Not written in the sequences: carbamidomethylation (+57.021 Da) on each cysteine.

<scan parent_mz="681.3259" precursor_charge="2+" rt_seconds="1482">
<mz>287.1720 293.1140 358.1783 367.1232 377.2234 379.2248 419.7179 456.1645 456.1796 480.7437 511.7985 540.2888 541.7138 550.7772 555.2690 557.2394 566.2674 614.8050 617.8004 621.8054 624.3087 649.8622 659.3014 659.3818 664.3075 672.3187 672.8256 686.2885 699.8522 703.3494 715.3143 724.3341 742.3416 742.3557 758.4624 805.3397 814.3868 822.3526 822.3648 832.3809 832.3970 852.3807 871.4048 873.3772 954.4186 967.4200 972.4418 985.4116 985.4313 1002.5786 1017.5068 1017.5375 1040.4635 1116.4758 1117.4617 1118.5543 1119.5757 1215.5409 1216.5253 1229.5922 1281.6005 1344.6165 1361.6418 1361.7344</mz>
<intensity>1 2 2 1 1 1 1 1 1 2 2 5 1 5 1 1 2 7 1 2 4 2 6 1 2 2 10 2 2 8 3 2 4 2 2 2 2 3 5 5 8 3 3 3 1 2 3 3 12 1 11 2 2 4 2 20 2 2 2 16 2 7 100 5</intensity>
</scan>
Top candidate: DQTGKEYYMVK
Confidence: 99%
Formula: C60H92N14O20S; Measured neutral mass: 1360.637 Da
Ions assigned:
m/z 1361.6418: precursor
m/z 1118.5543: y9
m/z 1229.5922: y10-NH3
m/z 985.4313: b8
m/z 1017.5068: y8
m/z 703.3494: y5
m/z 832.3970: y6
m/z 614.8050: y10-H2O^2
m/z 659.3014: b6
m/z 822.3648: b7
m/z 540.2888: y4
m/z 550.7772: y9-H2O^2
m/z 1116.4758: b9
m/z 1215.5409: b10
m/z 672.3187: precursor-H2O^2
m/z 814.3868: y6-H2O
m/z 967.4200: b8-H2O
m/z 805.3397: b7-NH3
m/z 480.7437: y7^2
m/z 287.1720: int TGK
m/z 456.1796: int EYY
m/z 377.2234: y3

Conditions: Species of origin: Chryseobacterium nematophagum. Overnight culture supernatants were filtered and proteins precipitated with TCA, then digested with trypsin by FASP. Peptides were run by nanoLC on a C18 Aurora column coupled to a timsTOF HT in DDA-PASEF mode. The sample: material: culture supernatant (secreted proteins); time: overnight culture; extract: TCA precipitation. Enzyme used for proteolysis: trypsin. Measured on timsTOF HT.